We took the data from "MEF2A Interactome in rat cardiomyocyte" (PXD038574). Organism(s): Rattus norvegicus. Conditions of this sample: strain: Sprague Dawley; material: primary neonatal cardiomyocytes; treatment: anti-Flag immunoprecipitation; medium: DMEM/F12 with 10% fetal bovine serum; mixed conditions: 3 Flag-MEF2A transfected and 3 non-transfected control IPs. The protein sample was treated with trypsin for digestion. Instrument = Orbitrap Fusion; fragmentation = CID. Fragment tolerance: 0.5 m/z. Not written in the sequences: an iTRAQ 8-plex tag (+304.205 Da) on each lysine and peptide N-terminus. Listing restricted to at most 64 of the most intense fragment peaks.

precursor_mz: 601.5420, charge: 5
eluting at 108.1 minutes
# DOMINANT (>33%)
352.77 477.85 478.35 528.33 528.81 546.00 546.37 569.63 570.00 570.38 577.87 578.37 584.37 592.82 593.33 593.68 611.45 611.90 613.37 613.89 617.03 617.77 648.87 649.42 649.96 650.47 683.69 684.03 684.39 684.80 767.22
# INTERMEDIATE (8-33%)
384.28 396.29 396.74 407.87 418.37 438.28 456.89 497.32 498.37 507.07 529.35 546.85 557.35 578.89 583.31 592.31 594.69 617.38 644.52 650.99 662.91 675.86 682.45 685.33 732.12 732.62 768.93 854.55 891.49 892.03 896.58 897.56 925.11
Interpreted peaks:
y10++: 684.39
y10+++: 456.89
y14++: 891.49
b6++: 611.90
b11++: 854.55
Proposed peptide: N(+0.98)LADKAPSMVAAAVTYSKPR [uncertain, 45%] or NLADKAPSMVAAAVTYSKPR isolated at M+1 [outside chance, 35%]